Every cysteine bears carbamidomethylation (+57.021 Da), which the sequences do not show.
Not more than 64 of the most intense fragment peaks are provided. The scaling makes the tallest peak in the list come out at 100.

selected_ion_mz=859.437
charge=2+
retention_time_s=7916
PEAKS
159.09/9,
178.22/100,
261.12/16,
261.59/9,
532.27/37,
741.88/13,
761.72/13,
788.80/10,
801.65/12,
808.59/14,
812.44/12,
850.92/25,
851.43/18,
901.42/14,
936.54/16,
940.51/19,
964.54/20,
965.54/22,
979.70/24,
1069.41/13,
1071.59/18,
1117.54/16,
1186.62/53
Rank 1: PYALRVELEDWNGR (highly likely)
Modified residues: none; Calculated monoisotopic mass: 1716.8584 Da; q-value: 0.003; Precursor neutral mass: 1716.859 Da; Cleavage: one end was not made by the enzyme; Order not shown by the fragments: P1-Y2, A3-R5, V6-E9, W11-R14
Ions assigned: W immonium = 159.09 | b2+ = 261.12 | y4+ = 532.27 | b7-NH3+ = 812.44 | b9+ = 1071.59 | y9+ = 1117.54 | b10+ = 1186.62

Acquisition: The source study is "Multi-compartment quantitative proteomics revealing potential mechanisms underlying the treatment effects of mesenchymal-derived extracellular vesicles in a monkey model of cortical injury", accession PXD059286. The sample was prepared from Macaca mulatta. Sample conditions: material: depleted plasma; health: cortical injury of primary motor cortex; time: 14 days after injury (before second infusion). The proteins had been digested by trypsin. Instrument used: Orbitrap Fusion Lumos. Fragmentation used: HCD.